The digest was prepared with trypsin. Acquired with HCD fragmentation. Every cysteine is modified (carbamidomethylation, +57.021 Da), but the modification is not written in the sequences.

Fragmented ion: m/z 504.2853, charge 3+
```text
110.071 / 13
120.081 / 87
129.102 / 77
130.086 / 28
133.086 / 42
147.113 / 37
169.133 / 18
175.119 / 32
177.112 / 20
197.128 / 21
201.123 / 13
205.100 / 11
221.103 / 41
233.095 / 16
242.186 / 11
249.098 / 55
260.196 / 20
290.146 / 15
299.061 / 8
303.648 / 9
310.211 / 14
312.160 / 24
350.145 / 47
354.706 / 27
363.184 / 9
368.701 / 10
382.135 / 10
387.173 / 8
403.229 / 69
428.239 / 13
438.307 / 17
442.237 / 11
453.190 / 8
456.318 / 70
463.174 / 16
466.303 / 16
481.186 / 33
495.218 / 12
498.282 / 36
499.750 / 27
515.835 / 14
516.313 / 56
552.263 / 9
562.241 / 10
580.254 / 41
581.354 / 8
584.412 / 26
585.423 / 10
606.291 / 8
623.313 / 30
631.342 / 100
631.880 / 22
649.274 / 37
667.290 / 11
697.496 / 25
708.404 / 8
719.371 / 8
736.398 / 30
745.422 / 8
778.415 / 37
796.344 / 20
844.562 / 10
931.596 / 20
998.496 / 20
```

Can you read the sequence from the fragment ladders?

The precursor at m/z 504.2853 with charge 3+ has a neutral mass of 1509.834 Da.

The y series is read from the C-terminus and starts from water plus a proton (19.018):
y1 147.113: +128.095 = K
y2 260.196: +113.083 = L/I
y4 456.318: +196.122 = a gap that could be P + V
y5 584.412: +128.094 = K
y6 697.496: +113.084 = L/I
y7 844.562: +147.066 = F
y8 931.596: +87.034 = S
Gap between the last y ion and the whole peptide (MH+): 579.25 = residues not identified by this step

Reading from the N-terminal end, the b series starts at a proton (1.007):
b2 249.098: +248.091 = a gap that could be M(+15.99) + T
b3 350.145: +101.047 = T
b4 481.186: +131.041 = M
b5 580.254: +99.068 = V
b6 667.290: +87.036 = S

Result: {248.091}TMVSFLK{196.122}LK, incomplete where a mass is shown. Each L may be isoleucine.

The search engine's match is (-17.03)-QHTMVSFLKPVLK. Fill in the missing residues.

248.091 = (-17.03)-QH (calculated 248.091)
196.122 = PV (calculated 196.121)
Calculated mass 1509.838 Da; observed 1509.834 Da.

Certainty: confident, 99%
Assigned peaks:
m/z 147.113: y1+
m/z 260.196: y2+
m/z 456.318: y4+
m/z 584.412: y5+
m/z 697.496: y6+
m/z 844.562: y7+
m/z 931.596: y8+
m/z 466.303: y8++
m/z 515.835: y9++
m/z 581.354: y10++
m/z 631.880: y11++
m/z 249.098: b2+
m/z 350.145: b3+
m/z 481.186: b4+
m/z 580.254: b5+
m/z 667.290: b6+
m/z 129.102: y1-H2O+
m/z 130.086: y1-NH3+
m/z 242.186: y2-H2O+
m/z 438.307: y4-H2O+
m/z 463.174: b4-H2O+
m/z 562.241: b5-H2O+
m/z 649.274: b6-H2O+
m/z 796.344: b7-H2O+
m/z 221.103: a2+
m/z 453.190: a4+
m/z 552.263: a5+
m/z 498.282: parent-H2O+++
m/z 169.133: internal-PV-CO
m/z 197.128: internal-PV
m/z 205.100: internal-TM-CO
m/z 233.095: internal-TM
m/z 310.211: internal-PVL
m/z 110.071: immonium H
m/z 120.081: immonium F